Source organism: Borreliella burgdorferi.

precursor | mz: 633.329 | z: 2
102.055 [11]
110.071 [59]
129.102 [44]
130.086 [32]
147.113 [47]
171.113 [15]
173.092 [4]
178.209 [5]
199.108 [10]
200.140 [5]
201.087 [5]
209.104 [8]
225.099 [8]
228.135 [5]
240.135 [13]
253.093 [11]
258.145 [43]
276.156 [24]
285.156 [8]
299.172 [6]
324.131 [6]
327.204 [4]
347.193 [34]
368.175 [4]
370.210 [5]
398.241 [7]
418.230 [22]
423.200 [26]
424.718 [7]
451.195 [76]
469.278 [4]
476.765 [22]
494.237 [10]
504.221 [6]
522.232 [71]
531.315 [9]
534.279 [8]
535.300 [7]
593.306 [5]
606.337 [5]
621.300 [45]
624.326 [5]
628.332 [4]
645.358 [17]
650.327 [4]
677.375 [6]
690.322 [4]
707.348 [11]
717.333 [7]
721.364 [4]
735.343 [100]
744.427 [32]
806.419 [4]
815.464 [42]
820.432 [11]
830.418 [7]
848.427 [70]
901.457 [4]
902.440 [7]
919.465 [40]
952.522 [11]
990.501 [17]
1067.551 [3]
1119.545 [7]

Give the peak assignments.
129.102 [y1-H2O], 130.086 [y1-NH3], 147.113 [y1], 200.140 [a2], 228.135 [b2], 327.204 [IVN internal], 418.230 [y4], 494.237 [a4], 504.221 [b4-H2O], 522.232 [b4], 531.315 [y5], 593.306 [a5], 621.300 [b5], 624.326 [precursor-H2O²⁺], 628.332 [y6-NH3], 645.358 [y6], 707.348 [a6], 717.333 [b6-H2O], 735.343 [b6], 744.427 [y7], 820.432 [a7], 830.418 [b7-H2O], 848.427 [b7], 1119.545 [b10]

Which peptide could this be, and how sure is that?
VQT(ph)IVNLPSSK
Reliability: very high, 99%
Close rivals: none

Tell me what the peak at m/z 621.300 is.
m/z 621.300 is b5: the first 5 residues (VQTIV), charge 1+.

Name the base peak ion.
m/z 735.343, ion b6, the first 6 residues (VQTIVN), charge 1+.

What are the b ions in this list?
b2, b4, b5, b6, b7 and b10.

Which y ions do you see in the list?
y1, y4, y5, y6 and y7.